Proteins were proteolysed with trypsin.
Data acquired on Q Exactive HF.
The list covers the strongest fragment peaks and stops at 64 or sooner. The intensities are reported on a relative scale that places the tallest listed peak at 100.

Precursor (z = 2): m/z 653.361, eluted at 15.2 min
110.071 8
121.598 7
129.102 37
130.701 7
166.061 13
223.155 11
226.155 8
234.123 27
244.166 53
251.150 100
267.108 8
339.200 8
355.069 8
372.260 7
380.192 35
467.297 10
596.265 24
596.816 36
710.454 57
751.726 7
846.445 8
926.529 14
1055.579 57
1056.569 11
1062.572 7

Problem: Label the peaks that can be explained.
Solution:
| m/z | ion |
|---|---|
| 244.166 | y2 |
| 372.260 | y3 |
| 710.454 | y6 |
| 926.529 | y8 |
| 1055.579 | y9 |
| 596.816 | y10++ |
| 251.150 | b2 |
| 380.192 | b3 |
| 596.265 | b5 |
| 129.102 | y1-H2O |
| 226.155 | y2-H2O |
| 223.155 | a2 |
| 267.108 | int HE |
| 339.200 | int PLQ |
| 467.297 | int PLQK |
| 110.071 | imm(H) |

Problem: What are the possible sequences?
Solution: LHETDPLQKPK - secure

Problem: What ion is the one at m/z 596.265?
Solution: m/z 596.265 is assigned as b5, that is, the first 5 residues (LHETD), charge 1+.

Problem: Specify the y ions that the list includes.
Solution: y2, y3, y6, y8, y9 and y10.

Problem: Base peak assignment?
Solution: Peak at m/z 251.150, assigned b2: the first 2 residues (LH), charge 1+.

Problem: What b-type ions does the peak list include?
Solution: b2, b3 and b5.